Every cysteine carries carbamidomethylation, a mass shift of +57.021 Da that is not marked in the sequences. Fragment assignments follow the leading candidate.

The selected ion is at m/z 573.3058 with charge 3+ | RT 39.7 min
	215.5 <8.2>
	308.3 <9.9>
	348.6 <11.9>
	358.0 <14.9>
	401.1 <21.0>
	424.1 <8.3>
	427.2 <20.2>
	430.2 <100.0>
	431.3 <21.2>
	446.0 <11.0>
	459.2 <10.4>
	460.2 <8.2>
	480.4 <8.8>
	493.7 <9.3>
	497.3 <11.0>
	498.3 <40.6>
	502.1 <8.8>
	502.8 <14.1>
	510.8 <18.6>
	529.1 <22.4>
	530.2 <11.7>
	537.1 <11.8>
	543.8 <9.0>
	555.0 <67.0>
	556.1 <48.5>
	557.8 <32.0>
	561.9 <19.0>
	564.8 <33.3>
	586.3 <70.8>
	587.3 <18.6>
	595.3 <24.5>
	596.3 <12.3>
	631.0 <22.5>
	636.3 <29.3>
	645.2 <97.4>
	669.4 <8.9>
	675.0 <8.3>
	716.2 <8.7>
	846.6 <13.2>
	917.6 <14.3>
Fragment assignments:
y4: 430.2
y5: 529.1
y7^2: 358.0
b8: 846.6
b8^2: 424.1
b9: 917.6
b9^2: 459.2
b10^2: 502.8
b12^2: 595.3
b13^2: 645.2
y10^2 or b10-H2O^2: 493.7
b11-H2O^2 or y11-H2O^2: 557.8
y6 or b6: 586.3
y4+i: 431.3
ID: AAATRDFLASQGVPASR
Assignment confidence: highly likely, 90%
Lower-ranked matches: none close
Mods: none | Calculated monoisotopic mass: 1716.8907 Da | Order not shown by the fragments: A1-L8, Q11-G12, P14-R17

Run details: The enzyme used for digestion was trypsin. Source instrument: LTQ Orbitrap Elite. Fragment tolerance: 0.5 m/z.